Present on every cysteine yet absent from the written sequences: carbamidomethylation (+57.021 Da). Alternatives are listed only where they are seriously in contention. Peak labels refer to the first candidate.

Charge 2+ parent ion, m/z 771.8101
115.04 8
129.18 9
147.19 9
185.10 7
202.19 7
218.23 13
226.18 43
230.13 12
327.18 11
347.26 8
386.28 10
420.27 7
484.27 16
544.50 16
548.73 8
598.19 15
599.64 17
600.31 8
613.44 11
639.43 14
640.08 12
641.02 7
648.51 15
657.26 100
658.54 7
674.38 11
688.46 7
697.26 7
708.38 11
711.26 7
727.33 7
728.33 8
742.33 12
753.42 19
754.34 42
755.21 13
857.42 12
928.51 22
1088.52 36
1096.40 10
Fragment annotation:
657.26,y11^2
544.50,y9^2
484.27,y4
648.51,y11-18^2
598.19,b5-18
218.23,y2
230.13,b2
613.44,y5
327.18,b3
147.19,y1
129.18,y1-18
347.26,y3
202.19,a2
Candidate sequences:
- DNPECADQEHEAK (almost certain, 98%)
PTMs: only the fixed ones
Monoisotopic mass: 1541.6053 Da
Share of listed intensity explained: 39%
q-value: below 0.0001

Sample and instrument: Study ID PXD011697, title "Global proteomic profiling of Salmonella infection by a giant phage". Experimental condition: organism: Salmonella enterica serovar Typhimurium; material: cells; medium: M9CA medium with glucose. Proteins were subjected to digestion with trypsin. The measurements were made on Orbitrap Fusion Lumos. Fragment m/z values are accurate only to about 0.5.